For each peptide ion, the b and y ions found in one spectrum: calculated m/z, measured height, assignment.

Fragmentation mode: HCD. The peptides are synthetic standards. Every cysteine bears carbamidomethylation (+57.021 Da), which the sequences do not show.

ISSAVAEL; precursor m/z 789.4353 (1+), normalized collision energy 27
<peaks>
mz:201.123 ab:0.13 (b2)
mz:261.145 ab:0.19 (y2)
mz:288.155 ab:0.11 (b3)
mz:332.182 ab:0.18 (y3)
mz:359.193 ab:0.87 (b4)
mz:431.250 ab:0.23 (y4)
mz:458.261 ab:1.00 (b5)
mz:502.287 ab:0.07 (y5)
mz:529.298 ab:0.63 (b6)
mz:589.319 ab:0.08 (y6)
mz:658.341 ab:0.58 (b7)
mz:676.351 ab:0.05 (y7)
</peaks>

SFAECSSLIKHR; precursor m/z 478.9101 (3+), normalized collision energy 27
<peaks>
mz:175.119 ab:0.05 (y1)
mz:235.108 ab:0.23 (b2)
mz:306.145 ab:0.02 (b3)
mz:312.178 ab:0.05 (y2)
mz:420.756 ab:0.02 (y7²⁺)
mz:440.273 ab:0.06 (y3)
mz:500.771 ab:0.17 (y8²⁺)
mz:553.357 ab:0.04 (y4)
mz:565.293 ab:0.19 (y9²⁺)
mz:600.811 ab:1.00 (y10²⁺)
mz:666.441 ab:0.02 (y5)
mz:674.346 ab:0.03 (y11²⁺)
mz:753.473 ab:0.03 (y6)
mz:840.505 ab:0.04 (y7)
mz:1000.536 ab:0.02 (y8)
</peaks>

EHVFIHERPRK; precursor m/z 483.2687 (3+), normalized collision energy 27
<peaks>
mz:267.109 ab:0.24 (b2)
mz:278.688 ab:0.02 (y4²⁺)
mz:343.209 ab:0.02 (y5²⁺)
mz:366.177 ab:0.08 (b3)
mz:411.738 ab:0.06 (y6²⁺)
mz:468.280 ab:0.12 (y7²⁺)
mz:541.815 ab:0.63 (y8²⁺)
mz:591.349 ab:1.00 (y9²⁺)
mz:651.347 ab:0.06 (b10²⁺)
</peaks>

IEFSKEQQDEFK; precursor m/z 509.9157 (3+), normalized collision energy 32
<peaks>
mz:147.113 ab:0.38 (y1)
mz:243.134 ab:0.57 (b2)
mz:294.181 ab:0.67 (y2)
mz:423.224 ab:0.19 (y3)
mz:526.256 ab:0.46 (y8²⁺)
mz:538.251 ab:0.19 (y4)
mz:569.772 ab:0.72 (y9²⁺)
mz:643.307 ab:1.00 (y10²⁺)
mz:666.309 ab:0.20 (y5)
mz:707.828 ab:0.49 (y11²⁺)
mz:794.368 ab:0.31 (y6)
mz:923.411 ab:0.77 (y7)
mz:1051.505 ab:0.21 (y8)
mz:1138.537 ab:0.22 (y9)
</peaks>

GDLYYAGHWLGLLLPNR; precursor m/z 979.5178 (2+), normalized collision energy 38
<peaks>
mz:173.056 ab:0.02 (b2)
mz:175.119 ab:0.31 (y1)
mz:286.140 ab:0.78 (b3)
mz:289.162 ab:0.04 (y2)
mz:386.215 ab:0.91 (y3)
mz:449.203 ab:0.16 (b4)
mz:499.299 ab:0.37 (y4)
mz:532.235 ab:0.02 (b9²⁺)
mz:609.859 ab:0.02 (y10²⁺)
mz:612.266 ab:0.04 (b5)
mz:612.383 ab:0.24 (y5)
mz:683.304 ab:0.02 (b6)
mz:725.467 ab:0.14 (y6)
mz:740.325 ab:0.02 (b7)
mz:755.420 ab:0.03 (y13²⁺)
mz:782.488 ab:0.86 (y7)
mz:877.384 ab:0.15 (b8)
mz:895.572 ab:0.90 (y8)
mz:1081.652 ab:1.00 (y9)
mz:1176.547 ab:0.05 (b10)
mz:1218.711 ab:0.24 (y10)
mz:1233.569 ab:0.05 (b11)
mz:1275.732 ab:0.52 (y11)
mz:1346.769 ab:0.48 (y12)
mz:1509.833 ab:0.23 (y13)
mz:1672.896 ab:0.04 (y14)
</peaks>

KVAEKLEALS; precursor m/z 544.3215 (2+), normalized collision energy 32
<peaks>
mz:106.050 ab:0.14 (y1)
mz:219.134 ab:0.33 (y2)
mz:228.171 ab:0.27 (b2)
mz:290.171 ab:0.04 (y3)
mz:299.208 ab:0.10 (b3)
mz:335.218 ab:0.06 (b6²⁺)
mz:399.740 ab:0.10 (b7²⁺)
mz:428.250 ab:0.29 (b4)
mz:435.258 ab:0.45 (b8²⁺)
mz:491.800 ab:0.53 (b9²⁺)
mz:532.298 ab:0.04 (y5)
mz:556.345 ab:0.24 (b5)
mz:660.393 ab:0.16 (y6)
mz:669.429 ab:0.16 (b6)
mz:789.435 ab:0.12 (y7)
mz:798.472 ab:0.31 (b7)
mz:860.472 ab:1.00 (y8)
mz:869.509 ab:0.61 (b8)
mz:959.541 ab:0.33 (y9)
mz:982.593 ab:0.10 (b9)
</peaks>

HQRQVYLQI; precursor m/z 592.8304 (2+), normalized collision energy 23
<peaks>
mz:260.160 ab:0.11 (y2)
mz:266.125 ab:0.04 (b2)
mz:373.245 ab:0.07 (y3)
mz:406.712 ab:0.07 (b6²⁺)
mz:463.254 ab:0.18 (b7²⁺)
mz:527.283 ab:1.00 (b8²⁺)
mz:649.353 ab:0.11 (b5)
mz:812.416 ab:0.11 (b6)
mz:919.536 ab:0.07 (y7)
mz:925.500 ab:0.29 (b7)
mz:1047.595 ab:0.11 (y8)
</peaks>

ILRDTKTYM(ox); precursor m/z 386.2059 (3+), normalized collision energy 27
<peaks>
mz:166.053 ab:0.16 (y1)
mz:329.117 ab:0.04 (y2)
mz:414.751 ab:0.01 (b7²⁺)
mz:430.164 ab:0.01 (y3)
mz:465.721 ab:0.12 (y7²⁺)
mz:496.282 ab:0.05 (b8²⁺)
mz:498.303 ab:0.16 (b4)
mz:522.263 ab:1.00 (y8²⁺)
mz:558.259 ab:0.01 (y4)
mz:727.446 ab:0.02 (b6)
</peaks>

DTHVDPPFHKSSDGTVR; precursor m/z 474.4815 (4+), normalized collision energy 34
<peaks>
mz:175.119 ab:0.56 (y1)
mz:188.121 ab:0.01 (y3²⁺)
mz:217.082 ab:0.15 (b2)
mz:274.187 ab:0.20 (y2)
mz:284.622 ab:0.06 (b5²⁺)
mz:329.505 ab:0.03 (y9³⁺)
mz:333.148 ab:0.06 (b6²⁺)
mz:354.141 ab:0.36 (b3)
mz:375.235 ab:0.11 (y3)
mz:381.674 ab:0.02 (b7²⁺)
mz:410.879 ab:0.24 (y11³⁺)
mz:425.225 ab:0.15 (y8²⁺)
mz:432.257 ab:0.52 (y4)
mz:443.230 ab:1.00 (y12³⁺)
mz:453.209 ab:0.29 (b4)
mz:493.754 ab:0.58 (y9²⁺)
mz:547.283 ab:0.14 (y5)
mz:560.281 ab:0.07 (y15³⁺)
mz:567.289 ab:0.28 (y10²⁺)
mz:568.236 ab:0.82 (b5)
mz:615.815 ab:0.51 (y11²⁺)
mz:634.315 ab:0.14 (y6)
mz:664.341 ab:0.18 (y12²⁺)
mz:665.289 ab:0.12 (b6)
mz:721.348 ab:0.36 (y7)
mz:849.442 ab:0.18 (y8)
mz:986.501 ab:0.03 (y9)
mz:1133.570 ab:0.01 (y10)
</peaks>